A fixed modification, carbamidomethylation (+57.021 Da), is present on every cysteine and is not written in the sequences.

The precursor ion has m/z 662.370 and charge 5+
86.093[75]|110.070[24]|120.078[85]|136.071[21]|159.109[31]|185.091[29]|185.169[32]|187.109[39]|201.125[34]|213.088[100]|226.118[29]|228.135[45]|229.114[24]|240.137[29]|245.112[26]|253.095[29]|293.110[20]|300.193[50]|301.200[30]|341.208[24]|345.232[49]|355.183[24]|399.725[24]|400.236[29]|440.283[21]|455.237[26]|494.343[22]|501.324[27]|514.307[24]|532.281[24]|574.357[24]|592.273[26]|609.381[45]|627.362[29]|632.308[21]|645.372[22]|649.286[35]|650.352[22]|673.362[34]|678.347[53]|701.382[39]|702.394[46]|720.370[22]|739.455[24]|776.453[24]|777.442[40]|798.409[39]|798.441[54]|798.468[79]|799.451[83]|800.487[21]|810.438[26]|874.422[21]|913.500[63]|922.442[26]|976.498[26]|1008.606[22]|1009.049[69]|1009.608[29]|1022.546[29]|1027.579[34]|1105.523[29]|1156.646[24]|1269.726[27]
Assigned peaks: 86.093 immonium L/I; 110.070 immonium H; 120.078 immonium F; 187.109 b2; 300.193 b3; 494.343 b5-18; 501.324 y4; 776.453 y6; 810.438 y13^2+; 913.500 y7
Proposed sequence: SVLVLNIPDILDGPELHDVLEIHFQKPTR, possible
Neutral mass: 3306.814 Da

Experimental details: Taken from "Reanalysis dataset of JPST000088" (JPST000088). Sample from Homo sapiens. Raw data were re-searched with three search engines and a combined score under target-decoy FDR control. Runs are repeated analyses of the same fibroblast line, with no experimental groups. The sample was digested using trypsin. Instrument: TripleTOF 5600.